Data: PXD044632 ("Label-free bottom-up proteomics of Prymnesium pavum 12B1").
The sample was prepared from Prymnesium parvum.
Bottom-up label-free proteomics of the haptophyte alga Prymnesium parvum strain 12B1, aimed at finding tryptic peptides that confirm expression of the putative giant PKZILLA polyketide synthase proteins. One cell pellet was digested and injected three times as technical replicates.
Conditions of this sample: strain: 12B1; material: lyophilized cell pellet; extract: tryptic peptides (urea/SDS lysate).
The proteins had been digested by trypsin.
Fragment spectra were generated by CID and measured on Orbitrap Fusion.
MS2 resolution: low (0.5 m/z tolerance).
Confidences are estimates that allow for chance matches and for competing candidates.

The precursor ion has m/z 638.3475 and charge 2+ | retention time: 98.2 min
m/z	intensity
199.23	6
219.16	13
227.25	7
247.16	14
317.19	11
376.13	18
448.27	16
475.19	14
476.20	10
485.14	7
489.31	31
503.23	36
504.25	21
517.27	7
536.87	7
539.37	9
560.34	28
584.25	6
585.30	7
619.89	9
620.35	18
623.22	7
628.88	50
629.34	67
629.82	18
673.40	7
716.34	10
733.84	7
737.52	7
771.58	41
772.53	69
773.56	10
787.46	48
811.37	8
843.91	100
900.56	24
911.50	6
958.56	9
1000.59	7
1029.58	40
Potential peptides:
1. VFEINLADLNK, confident, 99%
Precursor mass error: -5.2 ppm
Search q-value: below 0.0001
Neutral mass: 1274.680 Da
Stretches of unproven order: V1-F2, A7-K11
Fragment matches: a_2+ = 219.16 | b_2+ = 247.16 | b_3+ = 376.13 | y_4+ or b_4+ = 489.31 | y_5+ = 560.34 | b_5-H2O+ = 585.30 | p-H2O++ = 629.34 | y_6+ = 673.40 | b_6+ = 716.34 | y_7+ = 787.46 | y_8+ = 900.56 | y_9+ = 1029.58